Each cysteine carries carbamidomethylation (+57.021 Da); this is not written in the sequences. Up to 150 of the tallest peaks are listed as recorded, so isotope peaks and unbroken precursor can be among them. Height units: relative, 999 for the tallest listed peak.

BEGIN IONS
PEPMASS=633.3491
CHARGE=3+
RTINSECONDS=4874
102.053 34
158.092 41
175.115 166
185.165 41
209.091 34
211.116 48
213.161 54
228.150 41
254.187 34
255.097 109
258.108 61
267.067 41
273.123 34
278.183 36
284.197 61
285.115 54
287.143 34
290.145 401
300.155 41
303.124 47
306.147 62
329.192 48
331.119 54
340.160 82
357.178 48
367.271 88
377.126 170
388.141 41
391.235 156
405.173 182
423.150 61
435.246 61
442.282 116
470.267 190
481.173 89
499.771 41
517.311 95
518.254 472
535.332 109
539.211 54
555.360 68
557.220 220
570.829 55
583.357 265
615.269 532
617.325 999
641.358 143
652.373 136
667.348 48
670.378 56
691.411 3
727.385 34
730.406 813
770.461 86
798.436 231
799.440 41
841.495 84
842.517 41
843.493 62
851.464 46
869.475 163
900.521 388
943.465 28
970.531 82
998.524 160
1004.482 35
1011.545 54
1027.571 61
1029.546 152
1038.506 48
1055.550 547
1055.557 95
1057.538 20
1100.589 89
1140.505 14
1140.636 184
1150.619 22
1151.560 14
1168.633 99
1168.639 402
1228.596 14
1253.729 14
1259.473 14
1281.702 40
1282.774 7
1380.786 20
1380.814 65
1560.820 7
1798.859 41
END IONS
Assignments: 617.33 (y5); 730.41 (y6); 1055.55 (b10); 518.25 (y4); 290.15 (y2); 900.52 (y8); 583.36 (b5); 798.44 (b7); 470.27 (b4); 1140.64 (a11); 405.17 (y3); 175.12 (y1); 869.48 (b8); 998.52 (b9); 1029.55 (y9); 641.36 (b12 2+); 652.37 (b6-H2O); 1168.63 (b11); 1100.59 (y10); 970.53 (a9); 340.16 (b3-NH3); 555.36 (a5); 843.49 (y7); 258.11 (int(AEG)); 284.20 (int(GLI)); 435.25 (b8 2+); 670.38 (b6); 213.16 (int(IV)); 1011.55 (y9-H2O); 211.12 (b2-NH3); 329.19 (a3); 1038.51 (b10-NH3); 851.46 (b8-H2O); 300.16 (y5-H2O 2+); 158.09 (y1-NH3); 185.17 (int(IV-CO)); 228.15 (b2); 388.14 (y3-NH3); 499.77 (b9 2+); 799.44 (b7 M+1); 1281.70 (b12); 102.05 (Imm-E); 273.12 (y2-NH3); 1150.62 (b11-H2O); 1380.79 (b13)
Suggested sequence: AREILSQAEGLIVIDDR
Conf.: 0.99
Also possible: n/a
Modifications: none
Molecular formula: C81H140N24O28
Mass error: -0.7 ppm
Matched intensity: 67%
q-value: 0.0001

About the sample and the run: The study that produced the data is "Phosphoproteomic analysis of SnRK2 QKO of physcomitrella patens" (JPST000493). The study looks for phosphoproteins that act downstream of SnRK2 protein kinases in abscisic acid (ABA) signalling in the moss Physcomitrella patens. Phosphoproteomes of a SnRK2 quadruple knockout mutant were measured by label-free LC-MS/MS, presumably alongside wild type. Enzyme used for proteolysis: trypsin. Data acquired on TripleTOF 5600.